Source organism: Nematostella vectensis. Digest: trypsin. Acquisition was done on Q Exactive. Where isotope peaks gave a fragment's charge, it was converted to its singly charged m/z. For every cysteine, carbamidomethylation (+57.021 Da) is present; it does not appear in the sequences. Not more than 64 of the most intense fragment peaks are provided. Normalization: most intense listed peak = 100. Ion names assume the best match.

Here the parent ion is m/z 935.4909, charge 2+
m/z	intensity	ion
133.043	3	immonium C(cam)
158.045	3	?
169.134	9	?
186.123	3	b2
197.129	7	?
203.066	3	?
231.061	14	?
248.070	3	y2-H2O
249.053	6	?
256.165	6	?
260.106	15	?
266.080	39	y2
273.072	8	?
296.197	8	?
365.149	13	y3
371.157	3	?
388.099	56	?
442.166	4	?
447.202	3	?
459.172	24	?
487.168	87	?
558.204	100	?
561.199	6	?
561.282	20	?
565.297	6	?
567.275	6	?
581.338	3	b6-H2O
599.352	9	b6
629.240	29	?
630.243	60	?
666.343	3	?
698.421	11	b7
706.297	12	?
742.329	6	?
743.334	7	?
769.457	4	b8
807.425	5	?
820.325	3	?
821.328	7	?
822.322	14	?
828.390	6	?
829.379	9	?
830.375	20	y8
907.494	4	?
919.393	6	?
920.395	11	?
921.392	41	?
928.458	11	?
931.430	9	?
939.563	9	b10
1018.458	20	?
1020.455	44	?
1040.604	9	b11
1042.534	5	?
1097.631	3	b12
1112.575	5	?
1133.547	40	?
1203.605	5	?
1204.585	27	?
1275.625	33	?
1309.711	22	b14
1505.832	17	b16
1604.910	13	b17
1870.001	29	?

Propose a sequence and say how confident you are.
1. GKVNTVVAGLTGPDPVVCS [99%]